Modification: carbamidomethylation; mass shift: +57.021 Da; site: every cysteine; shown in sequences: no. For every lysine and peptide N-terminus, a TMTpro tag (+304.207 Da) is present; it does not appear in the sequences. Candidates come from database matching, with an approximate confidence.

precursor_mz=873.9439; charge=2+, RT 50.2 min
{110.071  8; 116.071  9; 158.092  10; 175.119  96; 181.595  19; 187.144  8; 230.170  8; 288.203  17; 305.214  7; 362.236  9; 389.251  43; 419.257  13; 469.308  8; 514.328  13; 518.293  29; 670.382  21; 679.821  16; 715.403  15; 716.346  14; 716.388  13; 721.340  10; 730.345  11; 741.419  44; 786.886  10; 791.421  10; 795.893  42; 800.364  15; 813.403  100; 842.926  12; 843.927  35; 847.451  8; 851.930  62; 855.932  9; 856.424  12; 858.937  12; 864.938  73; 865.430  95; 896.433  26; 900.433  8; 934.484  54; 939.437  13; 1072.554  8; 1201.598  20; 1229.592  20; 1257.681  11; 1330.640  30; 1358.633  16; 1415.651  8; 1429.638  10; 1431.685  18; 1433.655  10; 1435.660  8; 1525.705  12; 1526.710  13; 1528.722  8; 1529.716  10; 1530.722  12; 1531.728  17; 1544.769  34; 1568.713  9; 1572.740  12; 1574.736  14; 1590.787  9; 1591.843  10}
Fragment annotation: 158.092 -> y1-NH3, 175.119 -> y1, 288.203 -> y2, 305.214 -> tag ion, 362.236 -> b1, 389.251 -> y3, 518.293 -> y4, 813.403 -> b5, 847.451 -> y7, 864.938 -> prec-H2O++, 865.430 -> prec-NH3++, 900.433 -> b6, 934.484 -> y8, 1201.598 -> a9, 1229.592 -> b9, 1330.640 -> a10, 1358.633 -> b10
Top candidate: GLNSDSVTEETLR plus a sodium ion in place of a proton (+21.982 Da), site not determined (0.90)
From protein: Carbamoyl-phosphate synthase [ammonia], mitochondrial (Cps1, Q8C196)
Location: 893-905

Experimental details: The sample analysed here came from Mus musculus. A TMTpro 16-plex reference sample built from liver proteomes of eight genetically divergent mouse strains serves as a standard to measure reporter-ion interference, using peptides carrying strain-specific missense variants. The same mixed standard was injected in triplicate with three acquisition methods (high-resolution MS2, SPS-MS3, real-time-search MS3), each with and without FAIMS ion mobility. Sample conditions: material: liver; mixed channels: liver from 8 mouse strains (129S1/SvImJ, A/J, C57BL/6J, CAST/EiJ, NOD/ShiLtJ, NZO/HlLtJ, PWK/PhJ, WSB/EiJ). Proteins were proteolysed with trypsin. MS/MS on Orbitrap Eclipse, fragmentation by HCD.